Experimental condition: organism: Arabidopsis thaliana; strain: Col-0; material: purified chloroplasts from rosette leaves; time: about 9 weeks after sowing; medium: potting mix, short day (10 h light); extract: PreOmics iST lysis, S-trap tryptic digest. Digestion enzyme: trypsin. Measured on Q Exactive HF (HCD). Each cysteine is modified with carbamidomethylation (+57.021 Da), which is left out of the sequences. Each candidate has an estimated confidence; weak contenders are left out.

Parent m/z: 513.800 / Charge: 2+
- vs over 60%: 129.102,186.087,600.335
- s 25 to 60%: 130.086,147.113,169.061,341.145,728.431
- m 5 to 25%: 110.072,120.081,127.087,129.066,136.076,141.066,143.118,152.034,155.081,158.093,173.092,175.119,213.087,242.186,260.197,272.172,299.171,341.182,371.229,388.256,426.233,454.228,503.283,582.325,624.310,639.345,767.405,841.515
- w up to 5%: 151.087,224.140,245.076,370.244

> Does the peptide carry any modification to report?
Nope.

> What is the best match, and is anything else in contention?
  GQLKPDQLK, 0.99

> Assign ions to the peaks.
y1-H2O	129.10
y1-NH3	130.09
y1	147.11
a2	158.09
b2-NH3	169.06
b2	186.09
internal-PD	213.09
y2-H2O	242.19
y2	260.20
b3	299.17
internal-PDQ	341.15
internal-KPD	341.18
y3-H2O	370.24
y3-NH3	371.23
y3	388.26
internal-PDQL	454.23
y4	503.28
y5-H2O	582.33
y5	600.34
b6	639.35
y6	728.43
b7	767.41
y7	841.52

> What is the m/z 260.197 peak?
m/z 260.197 is assigned as y2, that is, the last 2 residues (LK), charge 1+.

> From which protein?
Glutamate synthase 1 [NADH], chloroplastic (GLT1, Q9LV03, Arabidopsis thaliana), residues 302 to 310; it is shared, with other genes numbering 3.

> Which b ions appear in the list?
b2, b3, b6 and b7.

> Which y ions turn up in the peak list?
y1, y2, y3, y4, y5, y6 and y7.